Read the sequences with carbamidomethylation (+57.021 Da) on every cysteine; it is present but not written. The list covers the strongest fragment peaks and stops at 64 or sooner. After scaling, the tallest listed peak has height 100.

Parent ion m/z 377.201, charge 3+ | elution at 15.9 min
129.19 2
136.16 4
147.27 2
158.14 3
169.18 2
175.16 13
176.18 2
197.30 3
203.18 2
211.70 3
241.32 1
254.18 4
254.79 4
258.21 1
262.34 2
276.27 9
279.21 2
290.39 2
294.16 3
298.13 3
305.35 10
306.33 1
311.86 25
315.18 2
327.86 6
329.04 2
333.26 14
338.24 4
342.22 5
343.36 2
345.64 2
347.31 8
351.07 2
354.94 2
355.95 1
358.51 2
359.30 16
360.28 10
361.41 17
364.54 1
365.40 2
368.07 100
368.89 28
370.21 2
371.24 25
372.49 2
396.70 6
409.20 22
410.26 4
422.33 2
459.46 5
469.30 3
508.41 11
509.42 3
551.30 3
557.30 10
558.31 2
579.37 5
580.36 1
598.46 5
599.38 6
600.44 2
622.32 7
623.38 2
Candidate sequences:
1. RHGAEAVAYR, confident
PTMs: none
Share of listed intensity explained: 39%
Cleavages seen: 7 of 9
Species: Mus musculus
Peak labels: 311.86: b6++; 371.24: precursor-H2O+++; 409.20: y3; 361.41: b7++; 333.26: b3-H2O; 175.16: y1; 508.41: y4; 276.27: b5++ or b2-H2O; 622.32: b6; 579.37: y5; 410.26: y3 M+1; 338.24: y2; 136.16: immonium Y; 551.30: b5; 158.14: y1-NH3; 509.42: y4 M+1; 294.16: b2; 422.33: b4; 290.39: y5++; 623.38: b6 M+1; 580.36: y5 M+1

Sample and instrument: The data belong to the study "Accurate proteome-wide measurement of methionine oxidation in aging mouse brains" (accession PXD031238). The biological source of the sample is Mus musculus. Protein digestion was performed with trypsin. The instrument was Orbitrap Fusion Lumos, and the fragmentation method was CID. Fragment tolerance: 0.5 m/z.